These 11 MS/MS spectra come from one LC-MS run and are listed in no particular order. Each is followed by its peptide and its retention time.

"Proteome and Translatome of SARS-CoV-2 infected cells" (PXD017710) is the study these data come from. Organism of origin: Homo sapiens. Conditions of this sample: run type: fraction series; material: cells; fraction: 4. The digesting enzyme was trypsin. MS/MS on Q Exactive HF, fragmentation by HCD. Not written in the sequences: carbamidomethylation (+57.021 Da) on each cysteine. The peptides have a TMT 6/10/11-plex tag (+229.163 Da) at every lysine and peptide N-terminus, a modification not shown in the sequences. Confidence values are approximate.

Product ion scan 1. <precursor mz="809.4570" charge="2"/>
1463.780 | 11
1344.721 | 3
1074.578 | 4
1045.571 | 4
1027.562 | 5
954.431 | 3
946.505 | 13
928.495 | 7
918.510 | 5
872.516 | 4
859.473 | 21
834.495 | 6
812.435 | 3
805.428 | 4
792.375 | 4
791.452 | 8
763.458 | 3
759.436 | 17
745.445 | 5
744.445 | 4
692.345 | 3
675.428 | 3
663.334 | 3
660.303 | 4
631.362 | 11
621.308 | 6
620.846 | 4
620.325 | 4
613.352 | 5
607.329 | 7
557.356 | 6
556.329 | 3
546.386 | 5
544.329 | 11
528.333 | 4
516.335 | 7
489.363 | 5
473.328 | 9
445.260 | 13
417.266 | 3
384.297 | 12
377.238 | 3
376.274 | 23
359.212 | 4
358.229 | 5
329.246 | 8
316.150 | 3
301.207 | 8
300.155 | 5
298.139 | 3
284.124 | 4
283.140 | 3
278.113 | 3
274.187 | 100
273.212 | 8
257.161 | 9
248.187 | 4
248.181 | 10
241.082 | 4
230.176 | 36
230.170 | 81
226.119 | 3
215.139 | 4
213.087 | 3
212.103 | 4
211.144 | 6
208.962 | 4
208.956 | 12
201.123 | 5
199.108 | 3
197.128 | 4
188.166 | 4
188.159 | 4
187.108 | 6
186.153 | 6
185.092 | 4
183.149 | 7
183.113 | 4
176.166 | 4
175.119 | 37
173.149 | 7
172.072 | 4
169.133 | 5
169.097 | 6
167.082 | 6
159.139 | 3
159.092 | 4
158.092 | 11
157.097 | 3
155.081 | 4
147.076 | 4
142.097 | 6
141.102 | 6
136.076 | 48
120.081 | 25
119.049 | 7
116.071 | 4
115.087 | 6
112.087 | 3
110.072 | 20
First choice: AGSVSLDSVLADVR (near certain, 99%)
Interpreted peaks: 175.119 is y1 | 274.187 is y2 | 759.436 is y7 | 1074.578 is y10 | 301.207 is b1 | 358.229 is b2 | 445.260 is b3 | 544.329 is b4 | 631.362 is b5 | 744.445 is b6 | 859.473 is b7 | 946.505 is b8 | 1045.571 is b9 | 1344.721 is b12 | 158.092 is y1-NH3 | 257.161 is y2-NH3 | 613.352 is b5-H2O | 928.495 is b8-H2O | 1027.562 is b9-H2O | 273.212 is a1 | 417.266 is a3 | 516.335 is a4 | 918.510 is a8 | 298.139 is SLD-H2O internal | 300.155 is LAD internal | 316.150 is SLD internal | 112.087 is immonium R-NH3 | 230.170 is cleaved tag
Retention time: 105.2 min

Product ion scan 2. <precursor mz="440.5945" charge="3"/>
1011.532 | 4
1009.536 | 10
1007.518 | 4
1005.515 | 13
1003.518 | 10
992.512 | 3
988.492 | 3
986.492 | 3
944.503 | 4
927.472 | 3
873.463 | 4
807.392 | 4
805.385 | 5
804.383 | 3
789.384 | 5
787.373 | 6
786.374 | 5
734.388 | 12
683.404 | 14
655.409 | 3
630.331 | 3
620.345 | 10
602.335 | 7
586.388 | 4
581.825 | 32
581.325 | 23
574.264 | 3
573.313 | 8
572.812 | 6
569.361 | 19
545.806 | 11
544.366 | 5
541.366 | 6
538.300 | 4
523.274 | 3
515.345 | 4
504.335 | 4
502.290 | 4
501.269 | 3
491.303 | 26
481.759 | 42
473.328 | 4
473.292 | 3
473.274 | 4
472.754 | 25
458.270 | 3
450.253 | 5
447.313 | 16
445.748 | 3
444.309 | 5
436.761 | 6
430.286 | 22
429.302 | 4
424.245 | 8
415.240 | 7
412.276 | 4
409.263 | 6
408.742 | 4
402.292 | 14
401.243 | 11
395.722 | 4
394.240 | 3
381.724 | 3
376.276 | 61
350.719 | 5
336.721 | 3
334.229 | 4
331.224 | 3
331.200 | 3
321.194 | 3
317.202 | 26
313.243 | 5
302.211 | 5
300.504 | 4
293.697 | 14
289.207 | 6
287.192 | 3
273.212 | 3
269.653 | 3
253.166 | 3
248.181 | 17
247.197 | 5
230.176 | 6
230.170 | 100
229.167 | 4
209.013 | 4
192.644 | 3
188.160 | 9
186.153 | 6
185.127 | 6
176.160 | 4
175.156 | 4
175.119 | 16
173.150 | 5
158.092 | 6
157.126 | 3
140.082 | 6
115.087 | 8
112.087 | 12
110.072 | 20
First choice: SIRNEDK (near certain, 99%)
Interpreted peaks: 376.276 is y1 | 491.303 is y2 | 620.345 is y3 | 734.388 is y4 | 445.748 is y5^2 | 502.290 is y6^2 | 317.202 is b1 | 430.286 is b2 | 586.388 is b3 | 293.697 is b3^2 | 350.719 is b4^2 | 415.240 is b5^2 | 944.503 is b6 | 472.754 is b6^2 | 473.292 is y2-H2O | 602.335 is y3-H2O | 873.463 is y5-NH3 | 412.276 is b2-H2O | 569.361 is b3-NH3 | 683.404 is b4-NH3 | 927.472 is b6-NH3 | 289.207 is a1 | 402.292 is a2 | 112.087 is immonium R-NH3 | 230.170 is cleaved tag
Retention time: 12.2 min

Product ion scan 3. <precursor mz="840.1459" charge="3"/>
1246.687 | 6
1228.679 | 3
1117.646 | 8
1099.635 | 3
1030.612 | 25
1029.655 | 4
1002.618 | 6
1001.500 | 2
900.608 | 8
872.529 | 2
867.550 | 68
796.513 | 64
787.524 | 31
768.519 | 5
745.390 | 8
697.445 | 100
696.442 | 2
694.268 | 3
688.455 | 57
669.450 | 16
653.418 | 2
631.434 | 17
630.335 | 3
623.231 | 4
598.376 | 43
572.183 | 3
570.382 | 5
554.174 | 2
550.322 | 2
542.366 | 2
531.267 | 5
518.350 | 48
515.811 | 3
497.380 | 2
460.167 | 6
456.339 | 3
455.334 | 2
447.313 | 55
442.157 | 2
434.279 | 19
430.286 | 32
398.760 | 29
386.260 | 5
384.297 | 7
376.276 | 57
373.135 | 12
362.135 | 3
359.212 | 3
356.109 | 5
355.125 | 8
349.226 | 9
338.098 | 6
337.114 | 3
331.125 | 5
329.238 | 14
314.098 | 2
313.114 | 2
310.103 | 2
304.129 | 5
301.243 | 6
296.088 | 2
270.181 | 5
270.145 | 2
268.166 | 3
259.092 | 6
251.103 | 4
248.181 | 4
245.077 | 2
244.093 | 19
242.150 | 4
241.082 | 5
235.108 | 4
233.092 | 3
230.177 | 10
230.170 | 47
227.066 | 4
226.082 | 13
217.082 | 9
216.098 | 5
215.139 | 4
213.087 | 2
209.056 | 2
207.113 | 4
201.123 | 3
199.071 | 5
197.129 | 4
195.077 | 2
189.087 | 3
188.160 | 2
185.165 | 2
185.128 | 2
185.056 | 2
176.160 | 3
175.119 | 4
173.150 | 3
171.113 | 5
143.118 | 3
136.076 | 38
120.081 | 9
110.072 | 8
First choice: VTPAVVAYSENEEIVGLAAK (near certain, 99%)
Interpreted peaks: 376.276 is y1 | 447.313 is y2 | 518.350 is y3 | 631.434 is y4 | 688.455 is y5 | 787.524 is y6 | 900.608 is y7 | 1029.655 is y8 | 329.238 is b1 | 430.286 is b2 | 598.376 is b4 | 697.445 is b5 | 796.513 is b6 | 867.550 is b7 | 1030.612 is b8 | 1117.646 is b9 | 1246.687 is b10 | 1099.635 is b9-H2O | 1228.679 is b10-H2O | 301.243 is a1 | 570.382 is a4 | 669.450 is a5 | 768.519 is a6 | 1002.618 is a8 | 143.118 is AV-CO internal | 171.113 is AV internal | 185.128 is LA internal | 189.087 is SE-CO internal | 199.071 is SE-H2O internal | 207.113 is AY-CO internal | 216.098 is EN-CO internal | 217.082 is SE internal | 226.082 is EN-H2O internal | 233.092 is YS-H2O internal | 235.108 is AY internal | 241.082 is EE-H2O internal | 242.150 is GLA internal | 244.093 is EN internal | 251.103 is YS internal | 259.092 is EE internal | 268.166 is PAV internal | 270.145 is TPA internal | 270.181 is AVV internal | 313.114 is SEN-H2O internal | 331.125 is SEN internal | 355.125 is ENE-H2O internal | 373.135 is ENE internal | 460.167 is SENE internal | 136.076 is immonium Y | 230.170 is cleaved tag
Retention time: 119.8 min

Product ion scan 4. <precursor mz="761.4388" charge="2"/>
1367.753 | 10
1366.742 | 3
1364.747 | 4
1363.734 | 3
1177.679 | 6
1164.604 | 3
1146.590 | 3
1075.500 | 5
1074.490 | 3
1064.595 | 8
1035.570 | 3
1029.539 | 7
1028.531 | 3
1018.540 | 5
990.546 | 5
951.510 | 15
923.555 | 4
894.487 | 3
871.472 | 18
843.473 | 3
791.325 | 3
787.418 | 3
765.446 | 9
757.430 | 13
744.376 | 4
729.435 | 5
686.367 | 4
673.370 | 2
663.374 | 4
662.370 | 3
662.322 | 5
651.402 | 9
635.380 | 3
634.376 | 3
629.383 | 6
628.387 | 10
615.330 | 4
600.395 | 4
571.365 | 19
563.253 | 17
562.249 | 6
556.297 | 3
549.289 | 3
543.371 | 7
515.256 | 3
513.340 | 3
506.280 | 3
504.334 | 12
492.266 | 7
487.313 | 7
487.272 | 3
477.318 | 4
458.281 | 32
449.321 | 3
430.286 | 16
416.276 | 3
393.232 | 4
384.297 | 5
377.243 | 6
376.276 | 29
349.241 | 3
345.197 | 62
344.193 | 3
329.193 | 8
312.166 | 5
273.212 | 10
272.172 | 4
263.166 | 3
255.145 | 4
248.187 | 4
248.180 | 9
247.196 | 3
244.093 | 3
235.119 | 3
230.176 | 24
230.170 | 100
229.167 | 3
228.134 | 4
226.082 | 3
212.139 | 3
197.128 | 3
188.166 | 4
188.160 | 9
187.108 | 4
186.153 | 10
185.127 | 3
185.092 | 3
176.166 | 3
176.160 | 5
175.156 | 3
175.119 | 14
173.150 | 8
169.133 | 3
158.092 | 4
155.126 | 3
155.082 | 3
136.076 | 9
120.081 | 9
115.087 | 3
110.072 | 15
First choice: DLLGENFQK (near certain, 99%)
Interpreted peaks: 376.276 is y1 | 504.334 is y2 | 651.402 is y3 | 765.446 is y4 | 894.487 is y5 | 951.510 is y6 | 1064.595 is y7 | 1177.679 is y8 | 345.197 is b1 | 458.281 is b2 | 571.365 is b3 | 628.387 is b4 | 757.430 is b5 | 871.472 is b6 | 1018.540 is b7 | 1146.590 is b8 | 634.376 is y3-NH3 | 430.286 is a2 | 543.371 is a3 | 600.395 is a4 | 729.435 is a5 | 843.473 is a6 | 990.546 is a7 | 120.081 is immonium F | 230.170 is cleaved tag
Probably mixed in: FDGILTEGEGPR (2+), giving 175.119 is y1 | 272.172 is y2 | 329.193 is y3 | 492.266 is b2 | 515.256 is y5 | 549.289 is b3 | 662.370 is b4 | 1028.531 is y10
Retention time: 79.5 min

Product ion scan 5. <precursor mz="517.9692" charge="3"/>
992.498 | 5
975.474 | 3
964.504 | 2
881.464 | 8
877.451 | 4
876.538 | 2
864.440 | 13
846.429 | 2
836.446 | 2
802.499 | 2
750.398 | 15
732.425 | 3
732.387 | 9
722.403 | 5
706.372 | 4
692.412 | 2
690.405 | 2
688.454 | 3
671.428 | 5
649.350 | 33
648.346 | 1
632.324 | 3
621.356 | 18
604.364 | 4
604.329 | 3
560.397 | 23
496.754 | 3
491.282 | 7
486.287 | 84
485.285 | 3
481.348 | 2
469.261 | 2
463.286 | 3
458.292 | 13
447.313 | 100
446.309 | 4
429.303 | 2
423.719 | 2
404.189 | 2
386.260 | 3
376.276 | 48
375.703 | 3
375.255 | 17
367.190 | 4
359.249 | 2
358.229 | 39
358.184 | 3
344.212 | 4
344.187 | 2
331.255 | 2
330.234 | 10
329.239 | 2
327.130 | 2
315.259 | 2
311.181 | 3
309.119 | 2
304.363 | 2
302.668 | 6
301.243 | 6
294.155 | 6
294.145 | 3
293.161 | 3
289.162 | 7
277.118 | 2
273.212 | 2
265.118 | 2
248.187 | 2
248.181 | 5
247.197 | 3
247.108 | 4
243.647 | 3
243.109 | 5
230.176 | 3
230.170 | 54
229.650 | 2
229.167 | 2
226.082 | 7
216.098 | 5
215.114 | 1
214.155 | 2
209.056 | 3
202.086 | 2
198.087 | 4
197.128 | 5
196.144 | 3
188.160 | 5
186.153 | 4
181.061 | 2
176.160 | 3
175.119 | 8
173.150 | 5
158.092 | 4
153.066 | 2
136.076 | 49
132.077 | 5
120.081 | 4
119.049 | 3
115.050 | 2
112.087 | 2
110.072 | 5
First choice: QQYTNQLAK (near certain, 99%)
Interpreted peaks: 376.276 is y1 | 447.313 is y2 | 560.397 is y3 | 688.454 is y4 | 802.499 is y5 | 358.229 is b1 | 486.287 is b2 | 649.350 is b3 | 750.398 is b4 | 864.440 is b5 | 992.498 is b6 | 359.249 is y1-NH3 | 429.303 is y2-H2O | 671.428 is y4-NH3 | 469.261 is b2-NH3 | 632.324 is b3-NH3 | 732.387 is b4-H2O | 846.429 is b5-H2O | 975.474 is b6-NH3 | 330.234 is a1 | 458.292 is a2 | 621.356 is a3 | 722.403 is a4 | 836.446 is a5 | 964.504 is a6 | 198.087 is TN-H2O internal | 215.114 is NQ-CO internal | 216.098 is TN internal | 243.109 is NQ internal | 247.108 is YT-H2O internal | 265.118 is YT internal | 136.076 is immonium Y | 230.170 is cleaved tag
Retention time: 37.3 min

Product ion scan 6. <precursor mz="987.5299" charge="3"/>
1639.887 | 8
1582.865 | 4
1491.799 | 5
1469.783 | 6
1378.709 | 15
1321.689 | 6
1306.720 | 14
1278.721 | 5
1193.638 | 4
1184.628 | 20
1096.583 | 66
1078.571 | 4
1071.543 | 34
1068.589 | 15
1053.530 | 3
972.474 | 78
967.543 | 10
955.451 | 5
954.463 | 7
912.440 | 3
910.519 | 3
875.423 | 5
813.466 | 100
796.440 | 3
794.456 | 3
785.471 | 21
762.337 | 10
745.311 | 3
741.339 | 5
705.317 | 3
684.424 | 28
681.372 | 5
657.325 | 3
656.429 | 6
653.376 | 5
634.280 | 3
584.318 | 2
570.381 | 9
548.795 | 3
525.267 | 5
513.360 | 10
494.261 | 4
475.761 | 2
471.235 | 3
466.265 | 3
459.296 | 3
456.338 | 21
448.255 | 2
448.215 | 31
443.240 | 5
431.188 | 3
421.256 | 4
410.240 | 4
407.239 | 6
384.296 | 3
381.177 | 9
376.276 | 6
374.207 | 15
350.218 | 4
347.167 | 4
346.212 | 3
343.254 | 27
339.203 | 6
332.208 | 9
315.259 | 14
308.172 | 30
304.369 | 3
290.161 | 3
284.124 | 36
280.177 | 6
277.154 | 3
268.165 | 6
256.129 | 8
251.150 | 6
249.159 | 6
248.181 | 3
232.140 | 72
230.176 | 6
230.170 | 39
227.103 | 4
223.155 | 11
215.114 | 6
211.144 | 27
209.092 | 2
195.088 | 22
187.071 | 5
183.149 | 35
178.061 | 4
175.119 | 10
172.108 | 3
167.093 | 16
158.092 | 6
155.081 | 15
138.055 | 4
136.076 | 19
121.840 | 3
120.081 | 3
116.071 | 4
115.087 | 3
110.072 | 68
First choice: ILGGNEPGEPIYIGHIVPLGAADTDGR (near certain, 99%)
Interpreted peaks: 175.119 is y1 | 232.140 is y2 | 347.167 is y3 | 448.215 is y4 | 634.280 is y6 | 705.317 is y7 | 762.337 is y8 | 875.423 is y9 | 972.474 is y10 | 1071.543 is y11 | 1184.628 is y12 | 1321.689 is y13 | 1378.709 is y14 | 1491.799 is y15 | 343.254 is b1 | 456.338 is b2 | 513.360 is b3 | 570.381 is b4 | 684.424 is b5 | 813.466 is b6 | 910.519 is b7 | 967.543 is b8 | 1096.583 is b9 | 1193.638 is b10 | 1306.720 is b11 | 1469.783 is b12 | 1582.865 is b13 | 1639.887 is b14 | 158.092 is y1-NH3 | 215.114 is y2-NH3 | 431.188 is y4-NH3 | 745.311 is y8-NH3 | 954.463 is y10-H2O | 955.451 is y10-NH3 | 1053.530 is y11-H2O | 796.440 is b6-NH3 | 1078.571 is b9-H2O | 315.259 is a1 | 656.429 is a5 | 785.471 is a6 | 1068.589 is a9 | 1278.721 is a11 | 155.081 is PG internal | 167.093 is GH-CO internal | 183.149 is PI-CO internal | 187.071 is GE internal | 195.088 is GH internal | 209.092 is EP-H2O internal | 211.144 is PI internal | 223.155 is HI-CO internal | 227.103 is EP internal | 249.159 is IY-CO internal | 251.150 is HI internal | 268.165 is PLG internal | 277.154 is IY internal | 284.124 is EPG internal | 308.172 is IGH internal | 339.203 is PLGA internal | 350.218 is HIV internal | 374.207 is PIY internal | 381.177 is PGEP internal | 407.239 is GHIV internal | 410.240 is PLGAA internal | 421.256 is IGHI internal | 471.235 is YIGH internal | 494.261 is PGEPI internal | 525.267 is PLGAAD internal | 657.325 is PGEPIY internal | 681.372 is PIYIGH internal | 110.072 is immonium H | 136.076 is immonium Y | 230.170 is cleaved tag
Retention time: 123.0 min

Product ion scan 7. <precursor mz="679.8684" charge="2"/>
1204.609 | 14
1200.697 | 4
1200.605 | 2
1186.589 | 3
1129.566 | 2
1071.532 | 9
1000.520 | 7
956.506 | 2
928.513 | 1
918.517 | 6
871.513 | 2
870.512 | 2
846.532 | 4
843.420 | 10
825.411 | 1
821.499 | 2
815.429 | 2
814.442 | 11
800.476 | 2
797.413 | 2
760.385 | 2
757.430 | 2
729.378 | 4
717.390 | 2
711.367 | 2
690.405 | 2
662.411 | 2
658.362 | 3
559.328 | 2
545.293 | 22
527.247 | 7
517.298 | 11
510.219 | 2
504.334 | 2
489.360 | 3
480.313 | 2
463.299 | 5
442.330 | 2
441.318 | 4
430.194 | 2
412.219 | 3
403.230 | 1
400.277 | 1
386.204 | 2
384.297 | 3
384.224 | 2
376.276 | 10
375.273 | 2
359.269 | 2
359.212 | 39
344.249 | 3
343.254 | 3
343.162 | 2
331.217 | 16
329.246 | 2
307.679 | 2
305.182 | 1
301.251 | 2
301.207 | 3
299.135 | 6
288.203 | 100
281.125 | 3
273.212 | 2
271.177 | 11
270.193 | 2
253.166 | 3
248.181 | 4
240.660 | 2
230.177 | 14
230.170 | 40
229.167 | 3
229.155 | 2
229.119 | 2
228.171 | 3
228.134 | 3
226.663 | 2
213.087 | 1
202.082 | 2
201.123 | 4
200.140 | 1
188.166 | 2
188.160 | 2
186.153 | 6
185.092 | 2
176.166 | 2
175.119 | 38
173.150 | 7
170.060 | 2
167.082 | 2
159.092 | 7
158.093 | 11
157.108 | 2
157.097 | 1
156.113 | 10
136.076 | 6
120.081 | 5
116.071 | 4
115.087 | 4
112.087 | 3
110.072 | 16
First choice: EWPSNLDLR (near certain, 99%)
Interpreted peaks: 175.119 is y1 | 288.203 is y2 | 403.230 is y3 | 717.390 is y6 | 814.442 is y7 | 1000.520 is y8 | 359.212 is b1 | 545.293 is b2 | 729.378 is b4 | 843.420 is b5 | 956.506 is b6 | 1071.532 is b7 | 157.108 is y1-H2O | 158.093 is y1-NH3 | 270.193 is y2-H2O | 271.177 is y2-NH3 | 386.204 is y3-NH3 | 797.413 is y7-NH3 | 711.367 is b4-H2O | 825.411 is b5-H2O | 331.217 is a1 | 517.298 is a2 | 815.429 is a5 | 928.513 is a6 | 157.097 is PS-CO internal | 167.082 is PS-H2O internal | 185.092 is PS internal | 200.140 is NL-CO internal | 201.123 is LD-CO internal | 202.082 is SN internal | 228.134 is NL internal | 229.119 is LD internal | 281.125 is PSN-H2O internal | 299.135 is PSN internal | 343.162 is NLD internal | 412.219 is PSNL internal | 430.194 is SNLD internal | 527.247 is PSNLD internal | 112.087 is immonium R-NH3 | 159.092 is immonium W | 230.170 is cleaved tag
Retention time: 78.8 min

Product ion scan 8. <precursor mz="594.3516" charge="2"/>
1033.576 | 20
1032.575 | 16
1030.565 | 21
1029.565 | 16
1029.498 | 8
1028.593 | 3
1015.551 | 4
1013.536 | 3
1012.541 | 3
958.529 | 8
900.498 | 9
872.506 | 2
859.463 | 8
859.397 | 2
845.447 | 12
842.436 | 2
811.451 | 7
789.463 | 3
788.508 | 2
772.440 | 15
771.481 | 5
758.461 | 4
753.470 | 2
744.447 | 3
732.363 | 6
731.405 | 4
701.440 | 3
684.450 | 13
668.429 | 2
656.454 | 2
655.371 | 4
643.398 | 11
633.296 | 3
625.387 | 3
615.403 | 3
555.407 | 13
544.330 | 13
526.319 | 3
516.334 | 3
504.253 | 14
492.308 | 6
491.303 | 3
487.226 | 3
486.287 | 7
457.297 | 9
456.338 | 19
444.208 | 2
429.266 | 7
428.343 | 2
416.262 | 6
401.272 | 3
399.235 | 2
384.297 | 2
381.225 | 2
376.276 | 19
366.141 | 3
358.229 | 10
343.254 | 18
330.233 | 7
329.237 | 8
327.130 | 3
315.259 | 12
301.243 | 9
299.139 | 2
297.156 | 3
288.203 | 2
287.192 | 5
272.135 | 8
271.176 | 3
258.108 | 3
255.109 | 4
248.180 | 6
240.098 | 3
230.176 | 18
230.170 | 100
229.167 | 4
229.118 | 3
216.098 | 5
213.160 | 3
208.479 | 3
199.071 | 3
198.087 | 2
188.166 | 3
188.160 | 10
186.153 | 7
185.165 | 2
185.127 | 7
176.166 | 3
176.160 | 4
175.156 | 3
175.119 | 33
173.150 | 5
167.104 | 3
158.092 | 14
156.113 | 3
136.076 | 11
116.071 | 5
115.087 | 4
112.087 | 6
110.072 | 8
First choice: ILVESQNR (very likely, 90%)
Interpreted peaks: 175.119 is y1 | 504.253 is y4 | 633.296 is y5 | 732.363 is y6 | 845.447 is y7 | 343.254 is b1 | 456.338 is b2 | 555.407 is b3 | 684.450 is b4 | 771.481 is b5 | 158.092 is y1-NH3 | 272.135 is y2-NH3 | 487.226 is y4-NH3 | 753.470 is b5-H2O | 315.259 is a1 | 428.343 is a2 | 656.454 is a4 | 444.208 is VESQ internal | 112.087 is immonium R-NH3 | 230.170 is cleaved tag
Probably mixed in: VQSVEQIR (2+), giving 288.203 is y2 | 416.262 is y3 | 457.297 is b2 | 544.330 is b3 | 643.398 is b4 | 731.405 is y6 | 772.440 is b5 | 859.463 is y7 | 900.498 is b6
Retention time: 35.3 min

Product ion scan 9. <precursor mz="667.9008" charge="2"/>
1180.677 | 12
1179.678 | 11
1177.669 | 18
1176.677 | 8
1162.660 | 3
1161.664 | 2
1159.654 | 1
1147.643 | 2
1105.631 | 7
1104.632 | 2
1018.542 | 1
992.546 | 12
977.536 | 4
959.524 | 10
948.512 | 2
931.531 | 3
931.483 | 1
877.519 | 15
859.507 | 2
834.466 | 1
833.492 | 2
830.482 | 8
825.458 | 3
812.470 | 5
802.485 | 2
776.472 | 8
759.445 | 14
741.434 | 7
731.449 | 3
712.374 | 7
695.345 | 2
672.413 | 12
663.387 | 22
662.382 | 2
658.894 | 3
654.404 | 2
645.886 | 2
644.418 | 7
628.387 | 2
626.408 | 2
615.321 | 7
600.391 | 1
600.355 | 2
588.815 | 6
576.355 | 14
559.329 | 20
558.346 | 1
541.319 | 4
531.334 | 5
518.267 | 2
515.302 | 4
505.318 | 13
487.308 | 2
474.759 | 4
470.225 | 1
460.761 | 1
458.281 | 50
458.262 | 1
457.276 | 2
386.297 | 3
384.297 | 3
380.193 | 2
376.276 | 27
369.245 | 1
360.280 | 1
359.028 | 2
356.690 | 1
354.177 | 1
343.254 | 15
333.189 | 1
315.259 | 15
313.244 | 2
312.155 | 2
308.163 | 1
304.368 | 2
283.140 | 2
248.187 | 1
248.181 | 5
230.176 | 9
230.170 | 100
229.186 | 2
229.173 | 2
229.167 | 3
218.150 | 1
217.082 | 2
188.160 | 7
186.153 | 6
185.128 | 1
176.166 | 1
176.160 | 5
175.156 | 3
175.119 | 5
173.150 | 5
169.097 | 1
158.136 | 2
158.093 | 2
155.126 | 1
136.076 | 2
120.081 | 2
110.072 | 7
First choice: LDTLSAEK (near certain, 99%)
Interpreted peaks: 376.276 is y1 | 505.318 is y2 | 576.355 is y3 | 663.387 is y4 | 776.472 is y5 | 877.519 is y6 | 992.546 is y7 | 343.254 is b1 | 458.281 is b2 | 559.329 is b3 | 672.413 is b4 | 759.445 is b5 | 830.482 is b6 | 959.524 is b7 | 487.308 is y2-H2O | 558.346 is y3-H2O | 859.507 is y6-H2O | 541.319 is b3-H2O | 654.404 is b4-H2O | 741.434 is b5-H2O | 812.470 is b6-H2O | 315.259 is a1 | 531.334 is a3 | 644.418 is a4 | 731.449 is a5 | 802.485 is a6 | 931.531 is a7 | 658.894 is prec-H2O^2 | 217.082 is DT internal | 230.170 is cleaved tag
Retention time: 61.2 min

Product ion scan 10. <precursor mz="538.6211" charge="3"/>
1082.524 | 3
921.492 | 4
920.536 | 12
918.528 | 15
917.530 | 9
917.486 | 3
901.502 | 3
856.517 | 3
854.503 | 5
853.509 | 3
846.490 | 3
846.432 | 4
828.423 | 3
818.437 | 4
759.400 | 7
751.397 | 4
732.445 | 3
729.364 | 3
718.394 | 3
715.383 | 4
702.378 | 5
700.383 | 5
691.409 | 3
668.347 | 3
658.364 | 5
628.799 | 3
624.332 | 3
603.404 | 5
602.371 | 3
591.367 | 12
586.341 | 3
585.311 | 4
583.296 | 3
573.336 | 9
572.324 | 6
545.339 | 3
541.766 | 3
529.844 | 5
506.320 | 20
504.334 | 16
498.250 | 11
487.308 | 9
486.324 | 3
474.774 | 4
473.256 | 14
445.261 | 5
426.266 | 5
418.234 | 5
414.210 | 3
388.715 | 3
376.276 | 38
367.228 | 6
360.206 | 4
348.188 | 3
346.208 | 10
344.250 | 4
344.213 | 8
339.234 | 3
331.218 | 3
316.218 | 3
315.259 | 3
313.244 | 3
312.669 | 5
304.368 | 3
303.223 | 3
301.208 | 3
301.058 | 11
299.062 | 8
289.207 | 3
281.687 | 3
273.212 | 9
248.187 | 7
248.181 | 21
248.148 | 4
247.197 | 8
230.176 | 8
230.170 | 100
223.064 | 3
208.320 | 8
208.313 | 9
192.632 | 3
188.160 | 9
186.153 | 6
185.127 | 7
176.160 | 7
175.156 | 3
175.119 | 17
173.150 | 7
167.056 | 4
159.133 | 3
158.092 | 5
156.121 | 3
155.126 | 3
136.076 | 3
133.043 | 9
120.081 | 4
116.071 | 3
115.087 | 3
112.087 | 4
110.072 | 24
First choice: RGFEGSCSQK (near certain, 99%)
Interpreted peaks: 376.276 is y1 | 504.334 is y2 | 591.367 is y3 | 751.397 is y4 | 360.206 is b4^2 | 388.715 is b5^2 | 486.324 is y2-H2O | 487.308 is y2-NH3 | 426.266 is b2-NH3 | 573.336 is b3-NH3 | 702.378 is b4-NH3 | 759.400 is b5-NH3 | 846.432 is b6-NH3 | 112.087 is immonium R-NH3 | 120.081 is immonium F | 133.043 is immonium C(cam) | 230.170 is cleaved tag
Retention time: 15.2 min

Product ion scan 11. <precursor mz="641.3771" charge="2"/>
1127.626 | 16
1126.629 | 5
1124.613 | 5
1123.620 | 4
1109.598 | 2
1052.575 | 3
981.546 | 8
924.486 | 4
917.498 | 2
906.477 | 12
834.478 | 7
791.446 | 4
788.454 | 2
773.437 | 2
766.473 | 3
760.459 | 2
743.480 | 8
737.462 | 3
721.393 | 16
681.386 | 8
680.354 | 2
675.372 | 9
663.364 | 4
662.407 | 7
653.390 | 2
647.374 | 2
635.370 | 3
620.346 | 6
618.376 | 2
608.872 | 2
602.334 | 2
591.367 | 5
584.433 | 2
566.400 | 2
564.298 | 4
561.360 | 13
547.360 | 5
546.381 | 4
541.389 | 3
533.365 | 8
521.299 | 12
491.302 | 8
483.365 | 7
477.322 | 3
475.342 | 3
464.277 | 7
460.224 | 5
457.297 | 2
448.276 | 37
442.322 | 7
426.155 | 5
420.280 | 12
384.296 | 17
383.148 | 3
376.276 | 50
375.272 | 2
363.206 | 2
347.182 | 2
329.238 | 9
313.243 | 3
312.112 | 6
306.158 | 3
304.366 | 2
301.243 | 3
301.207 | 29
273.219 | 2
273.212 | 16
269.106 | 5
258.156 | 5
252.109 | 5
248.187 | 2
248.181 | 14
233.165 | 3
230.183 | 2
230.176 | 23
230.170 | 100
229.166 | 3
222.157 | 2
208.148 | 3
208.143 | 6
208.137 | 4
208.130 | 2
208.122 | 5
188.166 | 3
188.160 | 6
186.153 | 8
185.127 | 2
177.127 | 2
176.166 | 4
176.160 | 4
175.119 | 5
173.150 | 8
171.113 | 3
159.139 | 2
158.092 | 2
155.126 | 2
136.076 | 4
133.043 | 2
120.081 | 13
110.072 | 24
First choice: AFITEDK (near certain, 99%)
Interpreted peaks: 376.276 is y1 | 491.302 is y2 | 620.346 is y3 | 721.393 is y4 | 834.478 is y5 | 981.546 is y6 | 301.207 is b1 | 448.276 is b2 | 561.360 is b3 | 662.407 is b4 | 791.446 is b5 | 906.477 is b6 | 602.334 is y3-H2O | 773.437 is b5-H2O | 273.212 is a1 | 420.280 is a2 | 533.365 is a3 | 120.081 is immonium F | 230.170 is cleaved tag
Retention time: 57.0 min